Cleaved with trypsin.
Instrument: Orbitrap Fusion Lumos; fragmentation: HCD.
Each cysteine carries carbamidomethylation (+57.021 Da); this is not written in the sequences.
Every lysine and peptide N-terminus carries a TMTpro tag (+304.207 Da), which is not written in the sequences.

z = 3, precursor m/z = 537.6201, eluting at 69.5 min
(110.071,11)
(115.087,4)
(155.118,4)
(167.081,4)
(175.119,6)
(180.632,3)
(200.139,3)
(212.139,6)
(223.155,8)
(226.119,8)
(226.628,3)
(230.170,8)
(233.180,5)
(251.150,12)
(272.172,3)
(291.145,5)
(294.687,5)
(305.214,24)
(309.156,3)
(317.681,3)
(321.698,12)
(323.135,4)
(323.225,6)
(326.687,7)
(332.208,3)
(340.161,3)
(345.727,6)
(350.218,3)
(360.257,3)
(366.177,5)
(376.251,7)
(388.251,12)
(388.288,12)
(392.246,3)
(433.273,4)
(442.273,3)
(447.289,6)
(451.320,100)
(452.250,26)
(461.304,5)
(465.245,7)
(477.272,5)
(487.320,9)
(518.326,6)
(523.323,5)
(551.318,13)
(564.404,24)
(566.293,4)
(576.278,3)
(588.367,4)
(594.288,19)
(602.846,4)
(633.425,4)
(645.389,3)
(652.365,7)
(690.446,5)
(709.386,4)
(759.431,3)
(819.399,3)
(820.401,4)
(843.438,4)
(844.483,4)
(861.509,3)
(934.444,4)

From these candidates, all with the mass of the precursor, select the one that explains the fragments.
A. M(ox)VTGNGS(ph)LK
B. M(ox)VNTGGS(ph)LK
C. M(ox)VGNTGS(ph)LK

Candidate A. A count of matched b and y ions gives 6 for A, 4 for B and 4 for C.

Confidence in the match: firm
Peak identities: y1 at 451.32; y2 at 564.40; b1 at 452.25; b2 at 551.32; b3 at 652.37; b4 at 709.39; y3-H3PO4 at 633.43; y4-H3PO4 at 690.45; y4-H3PO4^2 at 345.73; y6-H3PO4 at 861.51; b2-CH4SO at 487.32; b3-CH4SO at 588.37; b4-CH4SO at 645.39; b5-CH4SO at 759.43; a2 at 523.32; intact tag at 305.21